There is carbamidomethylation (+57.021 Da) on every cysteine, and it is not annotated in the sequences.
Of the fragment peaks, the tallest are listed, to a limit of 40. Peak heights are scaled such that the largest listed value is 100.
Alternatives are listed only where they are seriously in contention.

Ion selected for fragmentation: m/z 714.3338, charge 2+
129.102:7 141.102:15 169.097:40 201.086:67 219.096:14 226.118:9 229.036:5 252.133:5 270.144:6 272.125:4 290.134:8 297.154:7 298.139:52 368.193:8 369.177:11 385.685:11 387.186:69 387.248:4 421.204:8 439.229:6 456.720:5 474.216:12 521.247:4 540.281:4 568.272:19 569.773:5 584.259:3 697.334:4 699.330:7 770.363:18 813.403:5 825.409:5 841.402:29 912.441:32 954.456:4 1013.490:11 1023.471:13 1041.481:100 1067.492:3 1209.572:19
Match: KESEPQAAAEPAEA
Estimated probability: 99%
Monoisotopic mass: 1426.6576 Da; Mass error: -3.2 ppm; Bond coverage: 8 of 13; Source protein: Brain acid soluble protein 1 (BASP1, P80723); Species: Homo sapiens; Observed mass: 1426.653 Da
What each peak is: 141.102 [int(PA-CO)]; 169.097 [int(PA)]; 201.086 [y2-H2O]; 219.096 [y2]; 226.118 [int(PQ)]; 272.125 [y3-H2O]; 290.134 [y3]; 297.154 [int(PQA)]; 298.139 [int(AEP)]; 368.193 [int(PQAA)]; 369.177 [y4-H2O]; 385.685 [b7++]; 387.186 [y4]; 421.204 [b8++]; 439.229 [int(PQAAA)]; 456.720 [b9++]; 474.216 [b4]; 521.247 [b10++]; 568.272 [int(PQAAAE)]; 569.773 [b11++]; 699.330 [b6]; 770.363 [b7]; 813.403 [a8]; 841.402 [b8]; 912.441 [b9]; 954.456 [y10]; 1013.490 [a10]; 1023.471 [b10-H2O]; 1041.481 [b10]; 1209.572 [b12]

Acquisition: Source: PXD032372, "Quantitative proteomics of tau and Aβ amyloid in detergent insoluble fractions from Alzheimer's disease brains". The material is from Homo sapiens. Experimental condition: material: frontal cortex; clinical group: Alzheimer's disease. Digestion: Lys-N. The mass spectrometer used was Orbitrap Eclipse, with HCD as the fragmentation method.